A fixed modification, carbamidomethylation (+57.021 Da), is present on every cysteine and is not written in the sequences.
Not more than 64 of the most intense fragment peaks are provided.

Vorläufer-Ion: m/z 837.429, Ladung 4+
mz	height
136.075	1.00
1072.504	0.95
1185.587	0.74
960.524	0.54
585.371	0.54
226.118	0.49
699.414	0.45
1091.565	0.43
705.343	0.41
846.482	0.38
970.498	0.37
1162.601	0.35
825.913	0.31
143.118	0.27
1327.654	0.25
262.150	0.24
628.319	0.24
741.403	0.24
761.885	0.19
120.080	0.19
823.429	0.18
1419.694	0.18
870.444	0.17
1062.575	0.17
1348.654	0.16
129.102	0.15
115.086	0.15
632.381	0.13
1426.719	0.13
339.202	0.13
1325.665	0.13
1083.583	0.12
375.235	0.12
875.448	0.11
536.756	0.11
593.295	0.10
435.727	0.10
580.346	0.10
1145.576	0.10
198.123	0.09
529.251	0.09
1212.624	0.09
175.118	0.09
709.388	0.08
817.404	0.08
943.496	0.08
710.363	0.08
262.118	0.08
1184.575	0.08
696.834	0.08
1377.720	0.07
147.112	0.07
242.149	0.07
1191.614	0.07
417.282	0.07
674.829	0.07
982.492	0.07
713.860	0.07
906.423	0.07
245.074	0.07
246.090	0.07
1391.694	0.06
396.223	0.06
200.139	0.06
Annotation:
y1: 147.112
y4: 417.282
y5: 580.346
y6: 709.388
y7: 823.429
y8: 970.498
y9: 1083.583
y10: 1212.624
y11: 1327.654
y12: 1426.719
y12++: 713.860
y26++: 1419.694
b4: 396.223
y1-H2O: 129.102
y12-NH3++: 705.343
y15-NH3++: 875.448
a2: 143.118
int LGA: 242.149
int LPQ: 339.202
immonium F: 120.080
immonium Y: 136.075
Candidates, best first:
1. GLPQLGTLGAGN[+0.9840]HYAEIQVVDEIFNEYAAKK 40%
2. GLPQLGTLGAGNHYAEIQ[+0.9840]VVDEIFNEYAAKK 25%
3. GLPQLGTLGAGNHYAEIQVVDEIFNEYAAKK with an M+1 precursor 15%
Precursor neutral mass: 3345.687 Da

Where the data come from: Species: Mus musculus. The proteins underwent trypsin digestion. The instrument was Orbitrap Exploris 480, and the fragmentation method was HCD.